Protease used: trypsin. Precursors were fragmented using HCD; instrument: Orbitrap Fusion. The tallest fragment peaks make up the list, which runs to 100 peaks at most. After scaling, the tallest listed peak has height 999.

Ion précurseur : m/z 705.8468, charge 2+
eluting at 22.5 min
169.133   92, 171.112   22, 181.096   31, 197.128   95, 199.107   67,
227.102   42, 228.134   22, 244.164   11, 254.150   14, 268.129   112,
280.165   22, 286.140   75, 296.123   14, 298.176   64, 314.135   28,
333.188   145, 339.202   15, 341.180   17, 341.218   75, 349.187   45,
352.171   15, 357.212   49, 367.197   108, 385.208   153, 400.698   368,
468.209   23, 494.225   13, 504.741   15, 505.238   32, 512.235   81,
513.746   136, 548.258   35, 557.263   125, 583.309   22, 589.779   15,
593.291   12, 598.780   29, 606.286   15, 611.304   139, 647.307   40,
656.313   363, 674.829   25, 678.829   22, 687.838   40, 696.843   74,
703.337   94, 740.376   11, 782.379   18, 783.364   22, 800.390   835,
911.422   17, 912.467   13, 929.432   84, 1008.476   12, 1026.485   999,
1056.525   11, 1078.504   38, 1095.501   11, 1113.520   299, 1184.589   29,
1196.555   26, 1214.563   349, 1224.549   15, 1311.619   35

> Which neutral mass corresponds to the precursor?
That works out to 1409.679 Da: (m/z − 1.00728) × 2.

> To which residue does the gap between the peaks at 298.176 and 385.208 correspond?
The residue mass of serine (S) is 87.032, which matches the gap of 87.032.

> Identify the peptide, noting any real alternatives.
* VPTSPEPPTGDTGR | 99%

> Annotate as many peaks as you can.
y3 = 333.19; y5 = 505.24; y6 = 606.29; y7 = 703.34; y7++ = 352.17; y8 = 800.39; y8++ = 400.70; y9 = 929.43; y10 = 1026.49; y10++ = 513.75; y11 = 1113.52; y11++ = 557.26; y12 = 1214.56; y13 = 1311.62; y13++ = 656.31; b2 = 197.13; b3 = 298.18; b4 = 385.21; b6 = 611.30; b11 = 1078.50; y8-H2O = 782.38; y8-NH3 = 783.36; y9-H2O = 911.42; y10-H2O = 1008.48; y10-H2O++ = 504.74; y11-H2O = 1095.50; y11-H2O++ = 548.26; y12-H2O = 1196.56; y12-H2O++ = 598.78; y13-H2O++ = 647.31; b3-H2O = 280.17; b4-H2O = 367.20; b6-H2O = 593.29; a2 = 169.13; a4 = 357.21; a6 = 583.31; prec-H2O++ = 696.84; internal PT-CO = 171.11; internal PT-H2O = 181.10; internal PT = 199.11; internal PE = 227.10; internal PTS-H2O = 268.13; internal PTS = 286.14; internal SPE-H2O = 296.12; internal SPE = 314.14; internal PPTGD = 468.21; internal PTSPE = 512.24

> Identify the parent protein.
Uncharacterized protein (FEAC_26810, A0A0D8FRK3), residues 167 to 180.